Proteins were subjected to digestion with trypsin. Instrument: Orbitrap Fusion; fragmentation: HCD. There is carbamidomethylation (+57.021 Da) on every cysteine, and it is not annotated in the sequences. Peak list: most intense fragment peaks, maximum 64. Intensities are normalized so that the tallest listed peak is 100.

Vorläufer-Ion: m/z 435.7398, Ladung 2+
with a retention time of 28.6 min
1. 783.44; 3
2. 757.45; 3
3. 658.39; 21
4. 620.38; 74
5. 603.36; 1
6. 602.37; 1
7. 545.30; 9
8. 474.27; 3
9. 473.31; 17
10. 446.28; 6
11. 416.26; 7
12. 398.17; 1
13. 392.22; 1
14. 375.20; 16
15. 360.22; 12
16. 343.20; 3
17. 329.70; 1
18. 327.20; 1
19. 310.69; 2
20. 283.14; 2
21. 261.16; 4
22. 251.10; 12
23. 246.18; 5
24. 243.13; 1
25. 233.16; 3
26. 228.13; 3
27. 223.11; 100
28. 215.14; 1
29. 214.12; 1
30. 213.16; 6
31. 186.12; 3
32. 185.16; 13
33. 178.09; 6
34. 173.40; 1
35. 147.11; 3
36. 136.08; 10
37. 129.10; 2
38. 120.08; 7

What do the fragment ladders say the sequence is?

The precursor's neutral mass is 869.465 Da, given m/z 435.7398 and charge 2+.

y-ion series, C-terminus onward, starting at 19.018 (water plus a proton):
y1 147.11: +128.09 = K
y2 246.18: +99.07 = V
y3 360.22: +114.04 = N
y4 473.31: +113.09 = L/I
y5 620.38: +147.07 = F
y6 783.44: +163.06 = Y
Mass difference, last y ion to MH+: 87.03 = S

b series from the N-terminal end, starting value H+ (1.007):
b2 251.10: +250.09 = a gap that fits S + Y (order open)
b3 398.17: +147.07 = F

SYFLNVK, calculated mass 869.465 Da, is the peptide that was matched. These steps cannot tell L from I.

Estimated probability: 0.99
Labelled peaks: 147.11 y1, 246.18 y2, 360.22 y3, 473.31 y4, 620.38 y5, 310.69 y5++, 783.44 y6, 392.22 y6++, 251.10 b2, 398.17 b3, 129.10 y1-H2O, 343.20 y3-NH3, 223.11 a2, 186.12 internal-NV-CO, 214.12 internal-NV, 228.13 internal-LN, 233.16 internal-FL-CO, 261.16 internal-FL, 327.20 internal-LNV, 375.20 internal-FLN, 474.27 internal-FLNV, 120.08 F immonium, 136.08 Y immonium